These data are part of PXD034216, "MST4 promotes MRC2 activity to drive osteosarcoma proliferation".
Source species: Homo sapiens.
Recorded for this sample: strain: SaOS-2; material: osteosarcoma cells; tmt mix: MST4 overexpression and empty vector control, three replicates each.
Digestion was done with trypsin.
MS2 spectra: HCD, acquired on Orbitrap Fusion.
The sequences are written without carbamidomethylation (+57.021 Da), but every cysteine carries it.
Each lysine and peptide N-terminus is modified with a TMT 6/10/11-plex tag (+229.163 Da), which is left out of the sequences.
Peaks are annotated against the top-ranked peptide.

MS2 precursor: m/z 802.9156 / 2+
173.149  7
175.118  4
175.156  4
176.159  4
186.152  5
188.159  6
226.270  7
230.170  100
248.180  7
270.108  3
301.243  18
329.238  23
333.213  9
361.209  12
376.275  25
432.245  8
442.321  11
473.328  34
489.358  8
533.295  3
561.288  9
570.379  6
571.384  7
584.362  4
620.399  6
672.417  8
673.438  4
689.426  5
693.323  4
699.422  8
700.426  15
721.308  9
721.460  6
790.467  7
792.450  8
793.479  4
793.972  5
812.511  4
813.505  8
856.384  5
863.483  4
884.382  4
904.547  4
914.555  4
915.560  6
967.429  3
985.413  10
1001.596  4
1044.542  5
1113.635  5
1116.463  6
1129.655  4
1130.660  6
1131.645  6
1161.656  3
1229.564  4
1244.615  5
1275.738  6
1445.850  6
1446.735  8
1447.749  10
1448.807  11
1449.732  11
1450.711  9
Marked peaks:
y1: 376.275
y2: 489.358
y3: 620.399
y6: 1044.542
y8: 1244.615
b1: 361.209
b2: 432.245
b3: 561.288
b5: 884.382
b7: 1116.463
b8: 1229.564
a1: 333.213
a3: 533.295
a5: 856.384
cleaved tag: 230.170
Best candidate: MAECYTMLK (secure)
Molecular formula: C64[13C]8H119N13[15N]2O19S3 | Bonds covered: 7 of 8 | Source protein: Anaphase-promoting complex subunit 7 (ANAPC7, Q9UJX3) | Position in protein: 108-116 | Precursor neutral mass: 1603.817 Da | Residues the ladder does not order: C4-Y5